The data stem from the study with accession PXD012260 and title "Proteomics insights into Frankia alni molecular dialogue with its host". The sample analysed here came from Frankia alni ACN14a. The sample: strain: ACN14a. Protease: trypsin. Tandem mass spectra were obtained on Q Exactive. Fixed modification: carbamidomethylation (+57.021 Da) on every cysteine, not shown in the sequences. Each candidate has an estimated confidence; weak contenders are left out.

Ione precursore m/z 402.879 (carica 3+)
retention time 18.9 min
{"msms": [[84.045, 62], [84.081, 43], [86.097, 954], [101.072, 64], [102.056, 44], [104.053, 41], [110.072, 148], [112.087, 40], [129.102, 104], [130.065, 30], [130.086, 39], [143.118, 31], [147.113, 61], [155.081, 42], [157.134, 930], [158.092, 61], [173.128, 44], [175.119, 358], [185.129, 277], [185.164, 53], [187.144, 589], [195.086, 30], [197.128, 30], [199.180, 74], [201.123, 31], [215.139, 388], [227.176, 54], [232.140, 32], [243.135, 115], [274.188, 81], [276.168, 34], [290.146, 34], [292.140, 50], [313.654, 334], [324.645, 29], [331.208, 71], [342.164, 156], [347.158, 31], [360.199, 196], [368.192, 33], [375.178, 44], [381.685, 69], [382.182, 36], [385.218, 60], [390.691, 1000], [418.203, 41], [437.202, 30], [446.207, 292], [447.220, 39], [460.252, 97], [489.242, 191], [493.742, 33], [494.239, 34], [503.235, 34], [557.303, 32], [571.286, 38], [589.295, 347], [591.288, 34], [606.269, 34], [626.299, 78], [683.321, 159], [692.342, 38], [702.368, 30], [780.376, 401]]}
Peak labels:
y1 175.119
y3 360.199
y4 489.242
y5 626.299
y5^2 313.654
y6 683.321
y6^2 342.164
y7 780.376
y7^2 390.691
b2 185.129
y1-NH3 158.092
y7-H2O^2 381.685
y7-NH3^2 382.182
y8-H2O^2 446.207
a2 157.134
internal-PG 155.081
internal-GH 195.086
internal-LL-CO 199.180
internal-LE-CO 215.139
internal-LL 227.176
internal-LE 243.135
internal-PGH 292.140
Imm-E-H2O 84.045
Imm-L/I 86.097
Imm-Q 101.072
Imm-E 102.056
Imm-H 110.072
Imm-R-NH3 112.087
Best hit: ALLEPGHEGQR (prob. 99%)
Formula: C51H83N17O17
Theoretical neutral mass: 1205.6153 Da
Matched intensity: 73%
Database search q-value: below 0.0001
From protein: Hydroxylase (FRAAL4824, Q0RGC3)
Species: Frankia alni
Neutral mass: 1205.615 Da
Order taken from the database: A1-L2, L3-E4, G9-Q10